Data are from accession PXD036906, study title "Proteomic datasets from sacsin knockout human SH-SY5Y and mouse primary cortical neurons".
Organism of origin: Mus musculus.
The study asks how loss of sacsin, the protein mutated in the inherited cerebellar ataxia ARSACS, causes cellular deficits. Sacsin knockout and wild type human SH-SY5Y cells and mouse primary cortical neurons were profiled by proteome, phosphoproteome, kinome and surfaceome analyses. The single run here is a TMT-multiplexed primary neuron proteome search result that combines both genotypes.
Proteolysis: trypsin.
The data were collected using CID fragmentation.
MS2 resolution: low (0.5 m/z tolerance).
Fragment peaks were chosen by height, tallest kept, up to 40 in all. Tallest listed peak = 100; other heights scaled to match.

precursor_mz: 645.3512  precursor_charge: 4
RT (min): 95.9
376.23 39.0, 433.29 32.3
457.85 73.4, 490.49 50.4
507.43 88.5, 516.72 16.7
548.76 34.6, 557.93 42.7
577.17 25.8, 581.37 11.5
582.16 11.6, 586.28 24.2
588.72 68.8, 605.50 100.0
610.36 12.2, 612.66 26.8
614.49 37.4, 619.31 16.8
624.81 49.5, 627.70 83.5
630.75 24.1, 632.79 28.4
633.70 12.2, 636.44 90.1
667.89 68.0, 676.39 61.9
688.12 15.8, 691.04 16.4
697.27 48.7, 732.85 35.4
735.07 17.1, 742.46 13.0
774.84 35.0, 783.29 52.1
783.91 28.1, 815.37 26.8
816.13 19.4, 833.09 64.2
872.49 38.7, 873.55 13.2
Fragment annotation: 376.23 is y(1), 490.49 is y(2), 577.17 is y(3), 732.85 is y(10)^2, 783.29 is y(11)^2, 833.09 is y(12)^2, 815.37 is b(7), 557.93 is b(10)^2, 614.49 is b(11)^2, 742.46 is b(13)^2, 872.49 is b(15)^2, 581.37 is b(5)-H2O, 605.50 is b(11)-H2O^2
Proposed sequence: [TMT6plex]-AGSPGSEVVTLQQFLEESNK[TMT6plex], 99%
Modifications: a TMT 6/10/11-plex tag on the N-terminus and a TMT 6/10/11-plex tag on K20; Calculated mass: 2577.3692 Da; Precursor mass error: +2.5 ppm; Backbone bonds with an ion: 10 of 19; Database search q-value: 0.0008; Protein match: Girdin (Ccdc88a, Q5SNZ0); Position in protein: 1675-1694; Species: Mus musculus; Neutral mass: 2577.376 Da